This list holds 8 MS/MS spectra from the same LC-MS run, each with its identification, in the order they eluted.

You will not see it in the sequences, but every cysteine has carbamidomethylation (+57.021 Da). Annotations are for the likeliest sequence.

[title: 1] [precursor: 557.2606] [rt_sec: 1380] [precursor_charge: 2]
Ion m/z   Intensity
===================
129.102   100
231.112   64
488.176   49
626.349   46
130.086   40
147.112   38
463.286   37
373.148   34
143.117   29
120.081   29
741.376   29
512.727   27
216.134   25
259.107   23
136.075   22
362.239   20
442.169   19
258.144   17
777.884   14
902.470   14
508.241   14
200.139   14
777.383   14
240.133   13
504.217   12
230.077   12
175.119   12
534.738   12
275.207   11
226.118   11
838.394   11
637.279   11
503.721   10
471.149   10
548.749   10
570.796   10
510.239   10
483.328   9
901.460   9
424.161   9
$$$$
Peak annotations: y1 +K = 147.112 | y2 +K = 275.207 | y3 +S = 362.239 | y4 +T = 463.286 | y5 +Y = 626.349 | y6 +D = 741.376 | b2 +[Gln->pyro-Glu]-QF = 259.107 | b3 +N = 373.148 | b4 +D = 488.176 | y1-18 = 129.102 | y1-17 = 130.086 | y7-17 = 838.394 | b4-17 = 471.149 | a2 = 231.112 | precursor-17^2+ = 548.749 | int SK = 216.134 | int ND = 230.077 | imm. F = 120.081 | imm. Y = 136.075
ID: [Gln->pyro-Glu]-QFNDYTSKK 99%
Mass error: -6.5 ppm | Species: Homo sapiens

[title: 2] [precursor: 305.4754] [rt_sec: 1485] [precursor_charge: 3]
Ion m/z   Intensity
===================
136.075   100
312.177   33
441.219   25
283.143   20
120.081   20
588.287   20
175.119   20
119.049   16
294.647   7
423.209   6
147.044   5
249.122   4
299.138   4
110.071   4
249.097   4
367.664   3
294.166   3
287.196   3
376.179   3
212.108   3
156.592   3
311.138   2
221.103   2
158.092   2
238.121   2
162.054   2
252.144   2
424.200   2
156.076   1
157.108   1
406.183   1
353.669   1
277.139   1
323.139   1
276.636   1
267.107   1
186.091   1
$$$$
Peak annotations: y1 +R = 175.119 | y2 +H = 312.177 | y2^2+ = 156.592 | y3 +E = 441.219 | y4 +F = 588.287 | y4^2+ = 294.647 | y5^2+ +Y = 376.179 | y1-18 = 157.108 | y1-17 = 158.092 | y2-18 = 294.166 | y3-18 = 423.209 | y3-18^2+ = 212.108 | y5-17^2+ = 367.664 | a2 = 299.138 | int EH-18 = 249.097 | int EH = 267.107 | int YF-28 = 283.143 | int YF = 311.138 | imm. H = 110.071 | imm. F = 120.081 | imm. Y = 136.075
ID: YYFEHR 99%
Mass error: -4.2 ppm | Species: Homo sapiens

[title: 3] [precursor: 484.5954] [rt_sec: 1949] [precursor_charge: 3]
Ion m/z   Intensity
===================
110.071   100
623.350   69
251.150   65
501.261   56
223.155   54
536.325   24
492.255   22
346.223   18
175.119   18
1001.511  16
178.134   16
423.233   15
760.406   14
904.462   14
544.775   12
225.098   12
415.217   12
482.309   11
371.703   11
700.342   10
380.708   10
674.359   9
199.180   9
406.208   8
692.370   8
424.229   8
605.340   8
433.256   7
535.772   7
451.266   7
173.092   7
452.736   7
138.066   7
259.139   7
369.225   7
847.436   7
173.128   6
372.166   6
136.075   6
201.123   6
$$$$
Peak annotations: y1 +R = 175.119 | y3 +FT = 423.233 | y4 +L = 536.325 | y5 +S = 623.350 | y6 +H = 760.406 | y6^2+ = 380.708 | y7 +S = 847.436 | y7^2+ = 424.229 | y8 +G = 904.462 | y8^2+ = 452.736 | y9 +P = 1001.511 | y9^2+ = 501.261 | y10^2+ +S = 544.775 | b2 +HL = 251.150 | b4 +LS = 451.266 | b6 +PG = 605.340 | b7 +S = 692.370 | b8^2+ +H = 415.217 | y2-17 = 259.139 | y3-17 = 406.208 | y6-18^2+ = 371.703 | y9-18^2+ = 492.255 | y10-18^2+ = 535.772 | b3-18 = 346.223 | b4-18 = 433.256 | b7-18 = 674.359 | a2 = 223.155 | int LS-28 = 173.128 | int LS = 201.123 | int SH = 225.098 | imm. H = 110.071
ID: HLLSPGSHSLFTR 99%
Mass error: -2.6 ppm | Species: Homo sapiens

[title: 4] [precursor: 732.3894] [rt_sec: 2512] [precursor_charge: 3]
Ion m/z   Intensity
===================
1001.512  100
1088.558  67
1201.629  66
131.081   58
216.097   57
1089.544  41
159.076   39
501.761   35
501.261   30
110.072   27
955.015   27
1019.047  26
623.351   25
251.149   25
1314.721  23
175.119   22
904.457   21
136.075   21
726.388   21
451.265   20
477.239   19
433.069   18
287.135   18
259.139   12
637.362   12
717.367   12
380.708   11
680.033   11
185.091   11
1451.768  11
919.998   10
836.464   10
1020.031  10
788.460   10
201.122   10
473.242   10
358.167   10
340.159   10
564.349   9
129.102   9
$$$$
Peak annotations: y1 +R = 175.119 | y5 = 623.351 | y6^2+ +H = 380.708 | y8 +GS = 904.457 | y9 +P = 1001.512 | y9^2+ = 501.261 | y10 +S = 1088.558 | y11 +L = 1201.629 | y12 +L = 1314.721 | y13 +H = 1451.768 | y13^2+ = 726.388 | y18^2+ = 955.015 | y20^2+ +GA = 1019.047 | b2 +SA = 159.076 | b3 +G = 216.097 | b4 +A = 287.135 | b5 +A = 358.167 | y2-17 = 259.139 | b5-18 = 340.159 | a2 = 131.081 | int SP = 185.091 | int SL = 201.122 | int LH = 251.149 | int SLHL = 451.265 | imm. H = 110.072 | y9^2+ M+1 = 501.761
ID: SAGAASVSLHLLSPGSHSLFTR 99%
Mass error: -1.4 ppm | Species: Homo sapiens

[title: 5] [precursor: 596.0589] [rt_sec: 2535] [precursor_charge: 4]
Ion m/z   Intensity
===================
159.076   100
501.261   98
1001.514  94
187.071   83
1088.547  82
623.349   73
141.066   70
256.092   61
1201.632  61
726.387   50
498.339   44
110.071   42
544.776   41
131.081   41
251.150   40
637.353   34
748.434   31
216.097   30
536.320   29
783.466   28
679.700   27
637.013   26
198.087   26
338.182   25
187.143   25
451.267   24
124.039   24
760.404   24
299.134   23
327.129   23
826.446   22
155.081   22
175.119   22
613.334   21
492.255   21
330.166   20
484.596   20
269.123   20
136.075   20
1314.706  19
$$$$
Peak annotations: y1 +R = 175.119 | y4 +LFT = 536.320 | y5 +S = 623.349 | y6 +H = 760.404 | y9 +PGS = 1001.514 | y9^2+ = 501.261 | y10 +S = 1088.547 | y10^2+ = 544.776 | y11 +L = 1201.632 | y12 +L = 1314.706 | y13^2+ +H = 726.387 | y13^3+ = 484.596 | y15^2+ +SL = 826.446 | y17^3+ +SV = 613.334 | y18^3+ +A = 637.013 | y20^3+ +GA = 679.700 | b2 +GE = 187.071 | y9-18^2+ = 492.255 | b3-18 = 256.092 | b4-18 = 327.129 | a2 = 159.076 | int PG = 155.081 | int SAG-18 = 198.087 | int SAG = 216.097 | int LH = 251.150 | int SLH = 338.182 | int SLHL = 451.267 | imm. H = 110.071 | y18^3+ M+1 = 637.353
ID: GESAGAASVSLHLLSPGSHSLFTR 99%
Mass error: -2.9 ppm | Species: Homo sapiens

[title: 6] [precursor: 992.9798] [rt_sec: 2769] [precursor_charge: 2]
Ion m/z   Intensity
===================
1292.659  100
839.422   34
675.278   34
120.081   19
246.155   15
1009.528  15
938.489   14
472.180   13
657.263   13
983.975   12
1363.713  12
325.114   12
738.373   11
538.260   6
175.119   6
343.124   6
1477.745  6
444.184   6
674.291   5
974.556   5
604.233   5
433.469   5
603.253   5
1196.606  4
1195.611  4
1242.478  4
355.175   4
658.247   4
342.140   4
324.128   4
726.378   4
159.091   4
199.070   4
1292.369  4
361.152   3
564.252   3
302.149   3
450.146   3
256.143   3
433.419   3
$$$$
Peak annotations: y1 +R = 175.119 | y2 +A = 246.155 | y4 +YE = 538.260 | y6 +SL = 738.373 | y7 +T = 839.422 | y8 +V = 938.489 | y9 +A = 1009.528 | y10 +W = 1195.611 | y11 +P = 1292.659 | y13 +NA = 1477.745 | b2-17 = 199.070 | b4-18 = 342.140 | b4-17 = 343.124 | b6-18 = 603.253 | b6-17 = 604.233 | b7-18 = 674.291 | b7-17 = 675.278 | int APW = 355.175 | imm. F = 120.081 | imm. W = 159.091 | y10 M+1 = 1196.606
ID: QSGSFNAPWAVTSLYEAR picked at isotope +1 90%
Species: Homo sapiens

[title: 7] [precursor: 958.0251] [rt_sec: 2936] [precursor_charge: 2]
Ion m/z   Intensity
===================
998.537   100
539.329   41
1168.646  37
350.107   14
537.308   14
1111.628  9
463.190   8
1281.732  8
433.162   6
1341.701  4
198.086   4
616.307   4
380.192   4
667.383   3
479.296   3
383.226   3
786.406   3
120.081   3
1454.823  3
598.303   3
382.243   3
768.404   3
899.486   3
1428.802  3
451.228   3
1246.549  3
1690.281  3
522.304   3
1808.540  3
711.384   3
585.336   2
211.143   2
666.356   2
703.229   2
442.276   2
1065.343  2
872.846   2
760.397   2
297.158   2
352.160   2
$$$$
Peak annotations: y4 = 442.276 | y5 +P = 539.329 | y6 +Q = 667.383 | y9 +PYA = 998.537 | y10 +I = 1111.628 | y11 +G = 1168.646 | y12 +L = 1281.732 | y13 +F = 1428.802 | y5-17 = 522.304 | b3-18 = 198.086 | b4-18 = 297.158 | b7-18 = 616.307 | b9-18 = 786.406 | b10-18 = 899.486 | int IP = 211.143 | imm. F = 120.081
ID: GGTVTAFLGIPYAQPPLGR 90%
Mass error: -0.4 ppm | Species: Homo sapiens

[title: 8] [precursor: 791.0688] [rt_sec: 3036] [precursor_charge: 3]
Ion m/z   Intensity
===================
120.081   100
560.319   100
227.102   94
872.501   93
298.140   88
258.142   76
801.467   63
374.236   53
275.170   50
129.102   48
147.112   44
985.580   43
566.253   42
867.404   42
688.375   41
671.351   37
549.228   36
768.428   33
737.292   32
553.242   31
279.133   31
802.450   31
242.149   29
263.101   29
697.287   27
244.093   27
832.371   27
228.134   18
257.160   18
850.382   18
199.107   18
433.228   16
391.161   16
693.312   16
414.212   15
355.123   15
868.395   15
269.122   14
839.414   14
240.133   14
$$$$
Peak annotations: y1 +K = 147.112 | y2 +Q = 275.170 | y3 +V = 374.236 | y4 +W = 560.319 | y5 +Q = 688.375 | y6 +L = 801.467 | y7 +A = 872.501 | y8 +L = 985.580 | b2 +PE = 227.102 | b3 +A = 298.140 | b6 +PGN = 566.253 | b7 +M = 697.287 | b9 +GL = 867.404 | y1-18 = 129.102 | y2-18 = 257.160 | y2-17 = 258.142 | y5-17 = 671.351 | b6-17 = 549.228 | b8-17 = 737.292 | b9-17 = 850.382 | a2 = 199.107 | int VQ = 228.134 | int QL = 242.149 | int DQ = 244.093 | int FD = 263.101 | int PGN = 269.122 | int FDQ = 391.161 | int QWV = 414.212 | imm. F = 120.081
ID: PEAPGNMGLFDQQLALQWVQK picked at isotope +1 90%
Species: Homo sapiens

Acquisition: Sample from Homo sapiens. The fragmentation method was HCD.